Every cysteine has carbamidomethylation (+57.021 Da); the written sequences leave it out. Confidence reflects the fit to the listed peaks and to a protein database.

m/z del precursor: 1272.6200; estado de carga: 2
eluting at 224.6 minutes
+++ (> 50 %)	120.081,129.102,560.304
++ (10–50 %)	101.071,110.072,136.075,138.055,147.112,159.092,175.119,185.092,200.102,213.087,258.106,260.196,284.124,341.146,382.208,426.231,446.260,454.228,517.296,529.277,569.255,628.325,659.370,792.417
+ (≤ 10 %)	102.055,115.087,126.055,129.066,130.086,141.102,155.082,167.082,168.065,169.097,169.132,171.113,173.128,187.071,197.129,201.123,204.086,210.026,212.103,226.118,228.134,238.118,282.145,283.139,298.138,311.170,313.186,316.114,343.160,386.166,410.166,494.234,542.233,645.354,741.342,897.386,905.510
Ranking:
- PDAGIDEAQVEQDAQALFQAGELK at M+1	strong, 90%
PTMs: none; Elemental formula: C109H171N29O41; Matched intensity: 49%; Bonds covered: 13 of 23; Organism: Homo sapiens; Neutral mass: 2543.225 Da (M+1 peak)
Explained peaks:
101.071  immonium Q
102.055  immonium E
120.081  immonium F
129.102  y1-H2O+
130.086  y1-NH3+
147.112  y1+
185.092  a2+
213.087  b2+
258.106  internal AGE
260.196  y2+
284.124  b3+
313.186  internal QAL
316.114  internal DEA
341.146  b4+
386.166  internal DAQA
426.231  a5+
446.260  y4+
454.228  b5+
517.296  y5+
569.255  b6+
628.325  y6-NH3+
645.354  y6+
792.417  y7+
897.386  b9+
905.510  y8+

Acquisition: Sample origin: Homo sapiens. Frag. method: HCD.